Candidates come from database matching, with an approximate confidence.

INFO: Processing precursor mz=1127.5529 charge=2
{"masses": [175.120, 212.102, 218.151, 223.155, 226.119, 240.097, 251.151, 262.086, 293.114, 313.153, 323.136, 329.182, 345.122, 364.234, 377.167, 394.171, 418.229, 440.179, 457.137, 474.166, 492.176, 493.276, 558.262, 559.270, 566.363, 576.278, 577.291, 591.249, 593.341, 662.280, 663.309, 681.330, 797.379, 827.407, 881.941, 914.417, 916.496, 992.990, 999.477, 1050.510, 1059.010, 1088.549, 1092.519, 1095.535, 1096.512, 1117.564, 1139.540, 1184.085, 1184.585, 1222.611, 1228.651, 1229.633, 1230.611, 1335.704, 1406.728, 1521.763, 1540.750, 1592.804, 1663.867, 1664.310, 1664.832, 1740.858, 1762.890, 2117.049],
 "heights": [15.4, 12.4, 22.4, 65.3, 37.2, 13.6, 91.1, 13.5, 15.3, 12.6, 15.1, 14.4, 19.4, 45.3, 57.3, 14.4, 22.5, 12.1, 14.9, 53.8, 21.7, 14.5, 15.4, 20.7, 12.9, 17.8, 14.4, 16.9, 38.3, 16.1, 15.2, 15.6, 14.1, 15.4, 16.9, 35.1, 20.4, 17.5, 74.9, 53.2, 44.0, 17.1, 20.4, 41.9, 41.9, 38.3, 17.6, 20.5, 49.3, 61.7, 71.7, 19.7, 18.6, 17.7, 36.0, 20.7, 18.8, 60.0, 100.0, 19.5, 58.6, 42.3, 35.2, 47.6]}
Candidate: [Carbamyl]-M[Oxidation]ATEVAADALGEEWKGYVVR (80%)
Observed mass: 2253.091 Da
Identified fragments: y1 = 175.12 | b2 = 262.09 | b3-H2O = 345.12 | b4-H2O = 474.17 | b4 = 492.18 | b5 = 591.25 | y5 = 593.34 | b6 = 662.28 | y10 = 1222.61 | y11 = 1335.70 | y12 = 1406.73 | y13 = 1521.76 | y14 = 1592.80 | y15 = 1663.87 | y16 = 1762.89

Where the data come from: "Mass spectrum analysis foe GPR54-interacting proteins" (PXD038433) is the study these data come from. Species of origin: Mus musculus. Peptides were produced with trypsin as the protease. The spectra come from Q Exactive, and fragmentation was by HCD.